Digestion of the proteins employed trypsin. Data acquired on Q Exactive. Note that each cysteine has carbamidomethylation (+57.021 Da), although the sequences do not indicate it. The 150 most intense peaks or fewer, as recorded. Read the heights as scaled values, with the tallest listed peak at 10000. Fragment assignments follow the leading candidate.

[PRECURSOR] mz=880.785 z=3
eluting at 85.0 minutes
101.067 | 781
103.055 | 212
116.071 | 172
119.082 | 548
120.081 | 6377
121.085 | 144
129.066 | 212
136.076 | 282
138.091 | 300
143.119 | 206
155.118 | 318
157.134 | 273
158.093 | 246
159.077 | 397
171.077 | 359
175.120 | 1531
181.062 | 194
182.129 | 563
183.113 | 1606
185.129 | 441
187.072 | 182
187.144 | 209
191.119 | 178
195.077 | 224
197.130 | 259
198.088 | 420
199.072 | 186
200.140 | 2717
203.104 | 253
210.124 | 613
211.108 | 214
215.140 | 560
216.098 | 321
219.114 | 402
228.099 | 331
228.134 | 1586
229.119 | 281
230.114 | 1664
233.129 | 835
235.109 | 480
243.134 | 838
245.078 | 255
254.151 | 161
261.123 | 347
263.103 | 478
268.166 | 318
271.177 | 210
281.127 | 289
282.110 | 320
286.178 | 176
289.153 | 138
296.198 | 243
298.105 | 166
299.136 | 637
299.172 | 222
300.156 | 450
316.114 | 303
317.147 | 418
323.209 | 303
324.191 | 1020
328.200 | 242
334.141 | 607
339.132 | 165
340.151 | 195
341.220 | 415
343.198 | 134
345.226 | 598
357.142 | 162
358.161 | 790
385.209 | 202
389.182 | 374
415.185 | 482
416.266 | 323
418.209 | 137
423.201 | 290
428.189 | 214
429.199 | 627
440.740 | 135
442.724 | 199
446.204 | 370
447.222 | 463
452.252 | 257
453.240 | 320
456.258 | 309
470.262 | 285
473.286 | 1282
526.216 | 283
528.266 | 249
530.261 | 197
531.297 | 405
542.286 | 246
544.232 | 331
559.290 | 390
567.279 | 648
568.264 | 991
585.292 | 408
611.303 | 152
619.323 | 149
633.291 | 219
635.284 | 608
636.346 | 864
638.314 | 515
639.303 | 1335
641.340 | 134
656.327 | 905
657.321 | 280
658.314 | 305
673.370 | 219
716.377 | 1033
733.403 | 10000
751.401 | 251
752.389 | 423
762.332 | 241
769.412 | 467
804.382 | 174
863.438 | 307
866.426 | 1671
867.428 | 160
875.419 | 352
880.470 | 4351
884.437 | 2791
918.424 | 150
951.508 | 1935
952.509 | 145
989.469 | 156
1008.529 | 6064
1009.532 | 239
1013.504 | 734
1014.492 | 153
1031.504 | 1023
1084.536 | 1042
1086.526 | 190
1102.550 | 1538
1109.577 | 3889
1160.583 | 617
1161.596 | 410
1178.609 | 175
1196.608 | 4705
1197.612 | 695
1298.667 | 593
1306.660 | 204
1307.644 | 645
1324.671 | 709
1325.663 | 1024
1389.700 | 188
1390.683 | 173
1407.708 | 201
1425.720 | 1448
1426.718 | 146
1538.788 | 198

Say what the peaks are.
imm. F 120.081, imm. F iso1 121.085, int. GA 129.066, imm. Y 136.076, int. AL-CO 157.134, y1-NH3 158.093, int. TG 159.077, y1 175.120, int. AL 185.129, int. DA 187.072, int. LT-CO 187.144, int. FA-CO 191.119, int. LT-H2O 197.130, int. QS-H2O 198.088, a2 200.140, b2-H2O 210.124, b2-NH3 211.108, int. LT 215.140, int. QS 216.098, int. FA 219.114, b2 228.134, int. LD 229.119, int. TQ 230.114, int. PY-CO 233.129, int. DF-CO 235.109, int. LE 243.134, int. ED 245.078, int. PY 261.123, int. DF 263.103, int. ALT-H2O 268.166, y2-NH3 271.177, int. ALT 286.178, int. EDA-H2O 298.105, int. TQS-H2O 299.136, int. GAGI 299.172, int. DAL 300.156, int. EDA 316.114, int. TQS 317.147, b3-H2O 323.209, b3-NH3 324.191, y3-NH3 328.200, int. DFA 334.141, int. LED-H2O 340.151, b3 341.220, int. LTQ 343.198, y3 345.226, int. LED 358.161, int. PYGA 389.182, int. DALD 415.185, y4 416.266, int. LEDA 429.199, y8^2 440.740, int. PYGAG 446.204, int. ALDF 447.222, b4-H2O 452.252, b4-NH3 453.240, y5-NH3 456.258, b4 470.262, y5 473.286, int. PYGAGI 559.290, b5-H2O 567.279, b5-NH3 568.264, b5 585.292, y6-NH3 619.323, y6 636.346, b6-H2O 638.314, b6-NH3 639.303, b6 656.327, y7-NH3 716.377, y7 733.403, b7-H2O 751.401, b7-NH3 752.389, b7 769.412, y8-NH3 863.438, b8-H2O 866.426, b8-H2O iso1 867.428, b8 884.437, y9 951.508, y9 iso1 952.509, y10 1008.529, y10 iso1 1009.532, b9-H2O 1013.504, b9-NH3 1014.492, b9 1031.504, b10-H2O 1084.536, b10 1102.550, y11 1109.577, y12-H2O 1178.609, y12 1196.608, y12 iso1 1197.612, b12-H2O 1298.667, y13-H2O 1306.660, y13-NH3 1307.644, y13 1324.671, y13 iso1 1325.663, y14-H2O 1407.708, y14 1425.720, y14 iso1 1426.718, y15 1538.788

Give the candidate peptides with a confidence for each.
QVLEDALDFALTQSTGAFPYGAGIR (confident, 99%)

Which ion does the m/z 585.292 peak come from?
m/z 585.292, ion b5, the first 5 residues (QVLED), charge 1+.

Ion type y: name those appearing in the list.
y1, y3, y4, y5, y6, y7, y8, y9, y10, y11, y12, y13, y14 and y15.